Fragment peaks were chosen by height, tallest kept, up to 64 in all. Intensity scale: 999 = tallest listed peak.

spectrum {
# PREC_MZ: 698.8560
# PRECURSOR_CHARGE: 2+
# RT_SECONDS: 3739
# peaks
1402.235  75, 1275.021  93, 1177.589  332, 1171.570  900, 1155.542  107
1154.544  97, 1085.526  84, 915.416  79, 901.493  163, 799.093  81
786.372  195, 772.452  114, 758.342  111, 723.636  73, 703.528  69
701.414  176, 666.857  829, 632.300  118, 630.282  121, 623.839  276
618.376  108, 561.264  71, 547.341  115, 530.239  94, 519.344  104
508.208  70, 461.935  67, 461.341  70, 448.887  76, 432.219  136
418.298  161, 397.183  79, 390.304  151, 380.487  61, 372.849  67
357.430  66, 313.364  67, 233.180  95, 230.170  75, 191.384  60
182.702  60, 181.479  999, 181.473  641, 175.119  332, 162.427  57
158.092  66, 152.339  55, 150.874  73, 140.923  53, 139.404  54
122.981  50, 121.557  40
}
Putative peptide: (tmtpro)-IEAM(ox)AEQER [secure]
Modified residues: a TMTpro tag on the N-terminus and oxidation on M4
Backbone bonds with an ion: 7 of 8
Source protein: Nuclear pore complex protein Nup133 (Nup133, Q8R0G9)
Measured neutral mass: 1395.697 Da
Peak identities: 158.09 (y1-NH3), 175.12 (y1), 390.30 (a1), 418.30 (b1), 432.22 (y3), 519.34 (a2), 547.34 (b2), 561.26 (y4), 618.38 (b3), 632.30 (y5), 666.86 (prec-CH4SO^2), 701.41 (b4-CH4SO), 772.45 (b5-CH4SO), 786.37 (y7-CH4SO), 901.49 (b6-CH4SO), 915.42 (y8-CH4SO)

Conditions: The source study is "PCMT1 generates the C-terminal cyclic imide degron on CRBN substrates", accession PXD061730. The study's record names Homo sapiens and Mus musculus. Sample conditions: run type: fraction series; material: hippocampus; tmt channels: wild type and Crbn knockout mice (4 each); fraction: 10. Enzyme used for proteolysis: trypsin. The mass spectrometer used was Orbitrap Eclipse, with HCD as the fragmentation method.